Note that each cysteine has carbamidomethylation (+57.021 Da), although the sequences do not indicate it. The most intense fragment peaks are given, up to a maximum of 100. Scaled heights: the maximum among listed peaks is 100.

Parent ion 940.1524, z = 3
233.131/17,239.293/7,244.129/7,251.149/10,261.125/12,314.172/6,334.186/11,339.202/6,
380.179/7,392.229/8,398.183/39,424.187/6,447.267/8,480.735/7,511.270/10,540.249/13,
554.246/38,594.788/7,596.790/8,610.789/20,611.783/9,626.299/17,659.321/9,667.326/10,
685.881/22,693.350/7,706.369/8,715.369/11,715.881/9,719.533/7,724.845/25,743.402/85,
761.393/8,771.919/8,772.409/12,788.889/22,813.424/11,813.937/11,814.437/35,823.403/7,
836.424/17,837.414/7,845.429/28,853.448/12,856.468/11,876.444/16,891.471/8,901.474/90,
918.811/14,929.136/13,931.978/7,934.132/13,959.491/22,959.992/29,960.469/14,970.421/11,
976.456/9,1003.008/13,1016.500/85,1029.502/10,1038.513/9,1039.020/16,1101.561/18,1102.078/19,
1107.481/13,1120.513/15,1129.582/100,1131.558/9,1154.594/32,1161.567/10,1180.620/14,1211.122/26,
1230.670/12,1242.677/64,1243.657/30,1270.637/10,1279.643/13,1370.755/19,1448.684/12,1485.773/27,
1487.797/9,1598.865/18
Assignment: M[Oxidation]LHLDENTHLIDKLLDSAPQTIER
How sure: 0.99
Mods: oxidation on M1; Precursor mass error: +0.8 ppm; Matched intensity: 73%; Protein's organism: Bacillus atrophaeus; Precursor neutral mass: 2817.435 Da
Explained peaks: 233.131 = a2, 244.129 = int. DK, 251.149 = int. LH, 261.125 = b2, 334.186 = b3-CH4SO, 380.179 = b3-H2O, 398.183 = b3, 447.267 = b4-CH4SO, 511.270 = b4, 554.246 = b9++, 610.789 = b10++, 626.299 = b5, 667.326 = b11++, 685.881 = y12++, 724.845 = b12++, 743.402 = y6, 788.889 = b13++, 814.437 = y7, 836.424 = b14-H2O++, 845.429 = b14++, 856.468 = y15++, 901.474 = y8, 918.811 = parent-CH4SO+++, 934.132 = parent-H2O+++, 959.491 = b16++, 959.992 = b16++ M+1, 970.421 = b8, 1003.008 = b17++, 1016.500 = y9, 1029.502 = b18-H2O++, 1038.513 = b18++, 1039.020 = b18++ M+1, 1107.481 = b9, 1129.582 = y10, 1154.594 = y20++, 1211.122 = y21++, 1242.677 = y11, 1270.637 = y22-H2O++, 1279.643 = y22++, 1370.755 = y12, 1448.684 = b12, 1485.773 = y13, 1598.865 = y14

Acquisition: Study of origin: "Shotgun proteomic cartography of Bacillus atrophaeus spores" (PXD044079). The sample comes from Bacillus atrophaeus ATCC 9372. Sample conditions: strain: ATCC 9372; material: spores; extract: SDS-PAGE single band, trypsin digest. Cleavage enzyme: trypsin. Mass spectrometer used: Q Exactive HF.